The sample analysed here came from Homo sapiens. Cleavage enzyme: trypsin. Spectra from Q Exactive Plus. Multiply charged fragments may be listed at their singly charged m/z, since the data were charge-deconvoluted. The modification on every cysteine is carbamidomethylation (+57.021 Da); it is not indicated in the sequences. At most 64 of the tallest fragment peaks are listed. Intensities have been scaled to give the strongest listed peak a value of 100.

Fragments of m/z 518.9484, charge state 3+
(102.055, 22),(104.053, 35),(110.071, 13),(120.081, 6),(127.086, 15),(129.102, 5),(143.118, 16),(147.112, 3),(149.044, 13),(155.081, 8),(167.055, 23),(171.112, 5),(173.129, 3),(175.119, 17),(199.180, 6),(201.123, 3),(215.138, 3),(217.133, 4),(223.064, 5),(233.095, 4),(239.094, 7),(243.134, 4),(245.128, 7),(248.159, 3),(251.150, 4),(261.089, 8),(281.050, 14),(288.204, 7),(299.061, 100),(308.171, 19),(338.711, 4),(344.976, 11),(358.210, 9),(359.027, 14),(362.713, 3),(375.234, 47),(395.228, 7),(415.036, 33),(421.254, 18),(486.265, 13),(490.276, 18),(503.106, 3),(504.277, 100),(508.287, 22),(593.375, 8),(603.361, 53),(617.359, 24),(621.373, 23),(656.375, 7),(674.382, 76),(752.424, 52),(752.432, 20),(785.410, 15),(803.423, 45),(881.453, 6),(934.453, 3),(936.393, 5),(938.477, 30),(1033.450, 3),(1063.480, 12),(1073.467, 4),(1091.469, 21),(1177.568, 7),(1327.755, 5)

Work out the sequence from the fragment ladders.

The precursor sits at m/z 518.9484 with charge 3+, so the neutral mass is 1553.823 Da.

y series (read from the C-terminus; start 19.018, water plus a proton):
y1 175.119: +156.101 = R
y2 288.204: +113.085 = L/I
y3 375.234: +87.030 = S
y4 504.277: +129.043 = E
y5 617.359: +113.082 = L/I
y6 674.382: +57.023 = G
y7 803.423: +129.041 = E
Whole peptide (MH+) minus the last y ion: 751.41 = a gap that this step does not resolve

b fragments, read from the N-terminus, starting with one proton (1.007):
b2 171.112: +170.105 = a gap consistent with A + V, or G + L/I
b3 308.171: +137.059 = H
b4 421.254: +113.083 = L/I
b5 508.287: +87.033 = S
b6 621.373: +113.086 = L/I
b8 881.453: +260.080 = a gap consistent with E + M
b9 938.477: +57.024 = G

From b 621.373, y 803.423 and the neutral mass: 131.04 = M

The steps fix {170.105}HLSLMEGLESLR, where a mass stands for residues that they leave open. Any L could be I.

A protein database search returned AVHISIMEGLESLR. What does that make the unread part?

170.105: AV, 170.106 by calculation
Whole peptide: calculated 1553.824 Da, measured 1553.823.

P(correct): 99%
Matched peaks: 504.277: y4, 674.382: y6, 603.361: b6-H2O, 375.234: y3, 803.423: y7, 104.053: Imm-M, 938.477: b9, 617.359: y5, 621.373: b6, 508.287: b5, 102.055: Imm-E, 308.171: b3, 490.276: b5-H2O, 421.254: b4, 175.119: y1, 143.118: a2, 785.410: y7-H2O, 486.265: y4-H2O, 110.071: Imm-H, 358.210: y3-NH3, 261.089: ME internal, 593.375: a6, 288.204: y2, 656.375: y6-H2O, 881.453: b8, 171.112: b2, 251.150: HI internal, 243.134: LE internal, 233.095: ME-CO internal, 201.123: IS internal, 173.129: IS-CO internal, 215.138: LE-CO internal